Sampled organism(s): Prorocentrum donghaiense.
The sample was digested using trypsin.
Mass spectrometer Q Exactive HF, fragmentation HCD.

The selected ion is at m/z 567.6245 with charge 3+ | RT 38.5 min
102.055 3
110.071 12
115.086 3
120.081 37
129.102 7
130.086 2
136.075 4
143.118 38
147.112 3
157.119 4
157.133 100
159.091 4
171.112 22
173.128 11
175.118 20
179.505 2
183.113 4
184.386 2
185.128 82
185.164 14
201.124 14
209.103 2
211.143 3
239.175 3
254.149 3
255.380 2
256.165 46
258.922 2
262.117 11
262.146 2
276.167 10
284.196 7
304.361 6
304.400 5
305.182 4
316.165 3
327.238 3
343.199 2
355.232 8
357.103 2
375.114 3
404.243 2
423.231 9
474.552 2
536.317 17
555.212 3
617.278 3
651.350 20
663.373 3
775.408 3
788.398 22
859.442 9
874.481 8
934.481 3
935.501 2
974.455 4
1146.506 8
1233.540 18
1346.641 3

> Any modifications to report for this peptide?
None.

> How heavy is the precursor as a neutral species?
Multiplying (m/z − 1.00728) by 3 gives a neutral mass of 1699.852 Da.

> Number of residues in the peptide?
It has 16 residues.

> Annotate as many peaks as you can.
175.118: y1 | 276.167: y2 | 423.231: y3 | 536.317: y4 | 651.350: y5 | 788.398: y6 | 859.442: y7 | 974.455: y8 | 1146.506: y10 | 1233.540: y11 | 617.278: y11²⁺ | 1346.641: y12 | 185.128: b2 | 256.165: b3 | 355.232: b4 | 157.133: a2 | 327.238: a4 | 143.118: internal-AV-CO | 171.112: internal-AV | 173.128: internal-LS-CO | 183.113: internal-LS-H2O | 201.124: internal-LS | 209.103: internal-AH | 284.196: internal-LAV | 375.114: internal-SGDD | 110.071: imm. H | 120.081: imm. F

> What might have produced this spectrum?
ALAVLSGDDAHDLFTR
How sure: confident
Competing matches: n/a

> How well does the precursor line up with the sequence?
Calculated m/z 567.6249 implies an error of -0.8 ppm.

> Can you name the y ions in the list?
y1, y2, y3, y4, y5, y6, y7, y8, y10, y11 and y12.

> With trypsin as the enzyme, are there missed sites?
Count: 0.

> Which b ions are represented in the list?
b2, b3 and b4.